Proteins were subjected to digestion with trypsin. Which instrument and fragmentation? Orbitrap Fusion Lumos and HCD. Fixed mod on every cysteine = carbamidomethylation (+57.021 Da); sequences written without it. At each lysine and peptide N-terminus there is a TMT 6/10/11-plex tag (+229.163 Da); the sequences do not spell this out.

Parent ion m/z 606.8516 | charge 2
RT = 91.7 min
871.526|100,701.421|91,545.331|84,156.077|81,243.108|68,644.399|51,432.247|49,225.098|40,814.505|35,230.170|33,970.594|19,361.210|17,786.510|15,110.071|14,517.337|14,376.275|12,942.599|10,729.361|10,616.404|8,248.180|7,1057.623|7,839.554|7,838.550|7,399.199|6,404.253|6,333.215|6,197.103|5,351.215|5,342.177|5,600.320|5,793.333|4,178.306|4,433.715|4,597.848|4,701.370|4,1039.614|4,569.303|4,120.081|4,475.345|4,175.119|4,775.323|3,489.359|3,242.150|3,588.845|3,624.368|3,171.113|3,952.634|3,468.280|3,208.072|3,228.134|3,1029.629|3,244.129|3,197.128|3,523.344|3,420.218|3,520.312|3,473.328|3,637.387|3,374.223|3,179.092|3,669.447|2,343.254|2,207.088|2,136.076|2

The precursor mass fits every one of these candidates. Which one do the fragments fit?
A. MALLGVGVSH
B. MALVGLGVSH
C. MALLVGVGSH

Select B (MALVGLGVSH). b and y ions with a match: 11 for A, 14 for B and 9 for C.

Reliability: high, 99%
What each peak is: 110.071 imm H; 156.077 y1; 171.113 int GL; 225.098 y2-H2O; 228.134 int GLG; 230.170 whole tag; 243.108 y2; 244.129 int GVS; 333.215 a1; 342.177 y3; 361.210 b1; 399.199 y4; 404.253 a2; 432.247 b2; 517.337 a3; 545.331 b3; 569.303 y6; 597.848 parent-H2O^2; 616.404 a4; 644.399 b4; 701.421 b5; 786.510 a6; 814.505 b6; 871.526 b7; 942.599 a8; 970.594 b8; 1029.629 a9; 1039.614 b9-H2O; 1057.623 b9